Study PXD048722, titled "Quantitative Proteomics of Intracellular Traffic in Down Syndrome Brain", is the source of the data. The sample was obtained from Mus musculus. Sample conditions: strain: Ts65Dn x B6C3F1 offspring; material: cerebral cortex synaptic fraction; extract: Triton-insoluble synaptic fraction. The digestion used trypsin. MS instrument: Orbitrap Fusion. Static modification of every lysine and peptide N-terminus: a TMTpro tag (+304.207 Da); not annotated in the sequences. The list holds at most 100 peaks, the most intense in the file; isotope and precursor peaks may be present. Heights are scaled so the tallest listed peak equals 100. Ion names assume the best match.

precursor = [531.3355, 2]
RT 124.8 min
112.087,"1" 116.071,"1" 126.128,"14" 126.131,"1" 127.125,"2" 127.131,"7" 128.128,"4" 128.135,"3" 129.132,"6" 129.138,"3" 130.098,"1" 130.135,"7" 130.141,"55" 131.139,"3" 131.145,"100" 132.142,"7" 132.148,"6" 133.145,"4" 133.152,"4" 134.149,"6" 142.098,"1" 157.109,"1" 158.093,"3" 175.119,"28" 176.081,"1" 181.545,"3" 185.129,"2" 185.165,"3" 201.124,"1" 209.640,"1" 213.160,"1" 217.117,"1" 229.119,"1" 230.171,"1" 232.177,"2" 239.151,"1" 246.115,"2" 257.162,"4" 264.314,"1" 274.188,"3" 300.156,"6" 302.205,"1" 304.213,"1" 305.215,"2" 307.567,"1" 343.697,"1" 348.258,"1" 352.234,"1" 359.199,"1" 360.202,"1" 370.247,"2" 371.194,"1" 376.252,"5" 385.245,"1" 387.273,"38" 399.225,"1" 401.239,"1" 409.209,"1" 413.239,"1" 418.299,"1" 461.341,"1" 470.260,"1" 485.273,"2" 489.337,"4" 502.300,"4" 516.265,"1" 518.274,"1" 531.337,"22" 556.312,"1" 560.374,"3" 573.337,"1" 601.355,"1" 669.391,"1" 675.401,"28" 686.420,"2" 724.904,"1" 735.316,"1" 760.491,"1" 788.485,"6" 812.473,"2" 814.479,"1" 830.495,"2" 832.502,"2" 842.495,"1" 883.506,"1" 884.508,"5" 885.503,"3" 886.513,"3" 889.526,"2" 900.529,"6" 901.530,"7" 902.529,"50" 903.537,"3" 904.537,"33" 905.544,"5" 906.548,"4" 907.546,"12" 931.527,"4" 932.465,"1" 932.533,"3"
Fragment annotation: 175.119 = y1 +R; 274.188 = y2 +V; 387.273 = y3 +L; 502.300 = y4 +D; 573.337 = y5 +A; 686.420 = y6 +L; 376.252 = b1 +A; 489.337 = b2 +L; 560.374 = b3 +A; 675.401 = b4 +D; 788.485 = b5 +L; 157.109 = y1-H2O; 158.093 = y1-NH3; 257.162 = y2-NH3; 370.247 = y3-NH3; 485.273 = y4-NH3; 556.312 = y5-NH3; 669.391 = y6-NH3; 348.258 = a1; 461.341 = a2; 760.491 = a5; 531.337 = p 2+; 185.129 = LA internal; 185.165 = LV-CO internal; 201.124 = DL-CO internal; 213.160 = LV internal; 229.119 = DL internal; 300.156 = LAD internal; 399.225 = ADLV internal; 413.239 = LADL internal; 112.087 = immonium R-NH3; 305.215 = cleaved tag; 126.128 = tag reporter; 126.131 = tag reporter; 127.125 = tag reporter; 127.131 = tag reporter; 128.128 = tag reporter; 128.135 = tag reporter; 129.132 = tag reporter; 129.138 = tag reporter; 130.135 = tag reporter; 130.141 = tag reporter; 131.139 = tag reporter; 131.145 = tag reporter; 132.142 = tag reporter; 132.148 = tag reporter; 133.145 = tag reporter; 133.152 = tag reporter; 134.149 = tag reporter
Possible sequences:
* ALADLVR | very high, 99%
Modified residues: only the fixed ones
Molecular formula: C41[13C]7H85N11[15N]2O13
Calculated monoisotopic mass: 1060.6565 Da
Precursor error: -0.1 ppm
Residues the ladder does not order: none